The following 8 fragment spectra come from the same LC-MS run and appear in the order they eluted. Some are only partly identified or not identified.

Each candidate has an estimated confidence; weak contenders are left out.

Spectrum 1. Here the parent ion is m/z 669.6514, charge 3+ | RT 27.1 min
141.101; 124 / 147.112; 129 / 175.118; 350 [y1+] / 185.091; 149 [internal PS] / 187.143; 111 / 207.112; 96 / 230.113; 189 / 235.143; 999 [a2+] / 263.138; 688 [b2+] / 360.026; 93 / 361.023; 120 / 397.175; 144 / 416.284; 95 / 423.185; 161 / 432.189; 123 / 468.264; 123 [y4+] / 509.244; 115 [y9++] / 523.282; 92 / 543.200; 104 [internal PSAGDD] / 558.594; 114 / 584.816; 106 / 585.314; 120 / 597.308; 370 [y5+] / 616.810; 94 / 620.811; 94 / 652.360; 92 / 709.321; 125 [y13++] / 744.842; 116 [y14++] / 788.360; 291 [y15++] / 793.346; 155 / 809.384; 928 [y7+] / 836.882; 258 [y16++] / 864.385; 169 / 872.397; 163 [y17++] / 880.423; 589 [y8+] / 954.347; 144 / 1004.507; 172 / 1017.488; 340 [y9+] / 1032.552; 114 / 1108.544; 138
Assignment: VYAPSAGDDLHAPDEGHVR at M+1
Assignment confidence: firm, 99%
Matched intensity: 66%

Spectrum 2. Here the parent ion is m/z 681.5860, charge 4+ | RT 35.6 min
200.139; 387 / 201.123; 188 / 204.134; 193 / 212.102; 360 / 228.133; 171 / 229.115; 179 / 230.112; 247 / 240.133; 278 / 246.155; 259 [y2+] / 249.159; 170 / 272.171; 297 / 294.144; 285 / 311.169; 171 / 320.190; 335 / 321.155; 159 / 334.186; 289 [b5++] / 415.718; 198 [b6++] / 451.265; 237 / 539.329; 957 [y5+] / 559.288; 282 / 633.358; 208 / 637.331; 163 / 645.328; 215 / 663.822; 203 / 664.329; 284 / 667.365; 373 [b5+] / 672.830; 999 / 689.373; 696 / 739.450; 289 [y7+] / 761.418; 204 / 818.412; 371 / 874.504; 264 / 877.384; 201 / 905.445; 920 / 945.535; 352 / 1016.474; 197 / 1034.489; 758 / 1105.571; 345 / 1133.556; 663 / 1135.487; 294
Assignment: YRPIHYYTLDEDEC[Carbamidomethyl]KTVPPVAR at M+1
Assignment confidence: tentative, 60%

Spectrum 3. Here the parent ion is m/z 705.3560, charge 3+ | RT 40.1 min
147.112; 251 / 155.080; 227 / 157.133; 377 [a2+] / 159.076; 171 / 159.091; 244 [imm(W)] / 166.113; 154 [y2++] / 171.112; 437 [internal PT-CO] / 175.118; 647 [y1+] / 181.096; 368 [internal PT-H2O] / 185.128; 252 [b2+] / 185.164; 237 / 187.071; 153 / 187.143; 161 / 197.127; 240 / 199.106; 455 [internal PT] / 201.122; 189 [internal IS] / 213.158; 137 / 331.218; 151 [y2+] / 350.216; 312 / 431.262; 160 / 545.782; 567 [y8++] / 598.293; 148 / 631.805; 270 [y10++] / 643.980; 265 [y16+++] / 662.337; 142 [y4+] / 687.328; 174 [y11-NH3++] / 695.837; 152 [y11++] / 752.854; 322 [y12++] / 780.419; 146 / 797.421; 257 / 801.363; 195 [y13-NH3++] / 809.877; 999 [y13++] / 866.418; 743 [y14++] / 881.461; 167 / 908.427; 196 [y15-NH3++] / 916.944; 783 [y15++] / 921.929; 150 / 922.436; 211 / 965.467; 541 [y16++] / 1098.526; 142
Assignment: IAPTINNQGDISVEW[Oxidation]ERR
Assignment confidence: fair, 70%

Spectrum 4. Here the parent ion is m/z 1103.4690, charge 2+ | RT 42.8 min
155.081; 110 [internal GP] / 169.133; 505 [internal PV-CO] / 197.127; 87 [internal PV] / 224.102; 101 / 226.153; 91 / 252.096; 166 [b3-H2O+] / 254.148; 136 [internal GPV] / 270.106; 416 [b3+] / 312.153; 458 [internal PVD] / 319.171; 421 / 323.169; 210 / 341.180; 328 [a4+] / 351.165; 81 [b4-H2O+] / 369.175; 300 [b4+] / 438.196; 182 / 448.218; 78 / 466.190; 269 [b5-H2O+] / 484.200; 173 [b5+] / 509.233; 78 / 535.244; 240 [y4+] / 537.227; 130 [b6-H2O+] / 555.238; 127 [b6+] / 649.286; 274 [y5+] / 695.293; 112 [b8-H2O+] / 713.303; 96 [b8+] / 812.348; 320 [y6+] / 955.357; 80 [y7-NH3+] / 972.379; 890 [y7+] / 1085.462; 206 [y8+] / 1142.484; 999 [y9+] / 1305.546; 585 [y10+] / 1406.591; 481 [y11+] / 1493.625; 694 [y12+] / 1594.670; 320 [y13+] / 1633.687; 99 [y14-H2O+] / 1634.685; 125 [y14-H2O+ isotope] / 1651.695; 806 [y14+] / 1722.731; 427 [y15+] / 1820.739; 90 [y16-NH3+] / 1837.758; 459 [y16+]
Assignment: DGPVDAGTSTYGIC[Carbamidomethyl]YNSE[Carbamidomethyl]SR
Assignment confidence: speculative, 30%

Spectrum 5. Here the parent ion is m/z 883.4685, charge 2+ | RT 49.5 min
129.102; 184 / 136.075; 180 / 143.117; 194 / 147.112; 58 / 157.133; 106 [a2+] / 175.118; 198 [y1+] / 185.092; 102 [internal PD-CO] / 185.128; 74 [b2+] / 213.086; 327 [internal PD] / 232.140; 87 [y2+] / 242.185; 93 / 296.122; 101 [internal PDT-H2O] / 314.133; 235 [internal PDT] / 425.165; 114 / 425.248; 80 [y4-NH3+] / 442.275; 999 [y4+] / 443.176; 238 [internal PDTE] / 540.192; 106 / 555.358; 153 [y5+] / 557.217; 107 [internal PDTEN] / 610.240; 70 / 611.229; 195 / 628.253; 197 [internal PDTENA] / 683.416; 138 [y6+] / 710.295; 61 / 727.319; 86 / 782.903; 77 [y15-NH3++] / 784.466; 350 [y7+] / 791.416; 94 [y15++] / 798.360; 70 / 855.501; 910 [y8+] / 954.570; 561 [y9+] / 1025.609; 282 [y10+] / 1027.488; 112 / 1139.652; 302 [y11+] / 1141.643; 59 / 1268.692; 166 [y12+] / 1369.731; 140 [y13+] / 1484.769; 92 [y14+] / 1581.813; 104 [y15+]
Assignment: LAPDTENAVATQIPLGR
Assignment confidence: good, 90%
Matched intensity: 80%

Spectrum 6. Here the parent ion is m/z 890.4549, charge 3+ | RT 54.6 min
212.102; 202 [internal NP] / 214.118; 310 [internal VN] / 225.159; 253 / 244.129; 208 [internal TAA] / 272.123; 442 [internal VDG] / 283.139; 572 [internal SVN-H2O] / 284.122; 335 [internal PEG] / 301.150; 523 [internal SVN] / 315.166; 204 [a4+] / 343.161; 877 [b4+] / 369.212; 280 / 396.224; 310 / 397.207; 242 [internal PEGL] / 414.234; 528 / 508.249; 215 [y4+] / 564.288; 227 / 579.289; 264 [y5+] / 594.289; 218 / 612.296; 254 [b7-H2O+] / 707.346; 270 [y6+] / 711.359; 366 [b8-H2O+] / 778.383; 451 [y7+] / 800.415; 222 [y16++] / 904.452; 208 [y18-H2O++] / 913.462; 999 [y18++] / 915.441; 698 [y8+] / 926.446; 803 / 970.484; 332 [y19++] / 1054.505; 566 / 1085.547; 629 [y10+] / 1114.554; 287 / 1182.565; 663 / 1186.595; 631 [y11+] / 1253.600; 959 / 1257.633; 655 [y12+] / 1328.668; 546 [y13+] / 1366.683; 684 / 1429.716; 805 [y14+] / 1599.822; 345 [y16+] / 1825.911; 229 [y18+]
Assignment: AVDGVTSVNPEGLTAATGIHAQAFADR at M+1
Assignment confidence: firm, 98%
Matched intensity: 68%

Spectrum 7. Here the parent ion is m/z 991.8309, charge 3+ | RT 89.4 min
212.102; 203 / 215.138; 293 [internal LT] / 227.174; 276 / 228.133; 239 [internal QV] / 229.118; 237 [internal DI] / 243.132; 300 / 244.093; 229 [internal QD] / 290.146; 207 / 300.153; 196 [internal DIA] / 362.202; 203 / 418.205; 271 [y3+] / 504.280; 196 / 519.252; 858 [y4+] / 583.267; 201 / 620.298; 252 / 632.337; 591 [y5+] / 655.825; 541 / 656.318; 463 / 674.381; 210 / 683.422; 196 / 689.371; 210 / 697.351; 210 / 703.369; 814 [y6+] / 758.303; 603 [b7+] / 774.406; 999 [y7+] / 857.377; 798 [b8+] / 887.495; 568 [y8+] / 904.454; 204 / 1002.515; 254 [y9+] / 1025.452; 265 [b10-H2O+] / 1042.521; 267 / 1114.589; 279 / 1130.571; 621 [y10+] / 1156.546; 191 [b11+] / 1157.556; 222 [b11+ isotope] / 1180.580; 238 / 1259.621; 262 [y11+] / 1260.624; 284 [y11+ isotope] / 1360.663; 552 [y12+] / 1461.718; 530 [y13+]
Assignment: [Carbamidomethyl]-AANDSNQVSVLTAALTTEQDIAALTNER
Assignment confidence: speculative, 35%
Runners-up: AAND[Carbamidomethyl]SNQVSVLTAALTTEQDIAALTNER (speculative, 25%)
The doubt is over which residue is modified.

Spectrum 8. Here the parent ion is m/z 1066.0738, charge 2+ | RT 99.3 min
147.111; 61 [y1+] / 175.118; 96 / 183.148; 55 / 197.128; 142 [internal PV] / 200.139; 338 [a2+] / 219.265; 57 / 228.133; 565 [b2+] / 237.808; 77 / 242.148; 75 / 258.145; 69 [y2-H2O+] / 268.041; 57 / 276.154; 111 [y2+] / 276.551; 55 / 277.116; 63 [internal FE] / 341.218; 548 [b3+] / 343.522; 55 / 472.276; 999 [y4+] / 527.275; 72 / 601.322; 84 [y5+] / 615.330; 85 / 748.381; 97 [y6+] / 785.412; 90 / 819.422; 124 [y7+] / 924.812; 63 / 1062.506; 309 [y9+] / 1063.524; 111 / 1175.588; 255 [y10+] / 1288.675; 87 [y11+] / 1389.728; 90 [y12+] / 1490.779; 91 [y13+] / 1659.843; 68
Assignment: NLLLDATTLINEAFEPVEK at M+1
Assignment confidence: firm, 99%
Matched intensity: 80%

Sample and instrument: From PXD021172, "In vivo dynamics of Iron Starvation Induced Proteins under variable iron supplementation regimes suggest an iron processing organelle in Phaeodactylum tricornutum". Taxon: Phaeodactylum tricornutum. Recorded for this sample: material: cells. Peptides were generated by digestion with trypsin. Instrument for these spectra: Q Exactive Plus.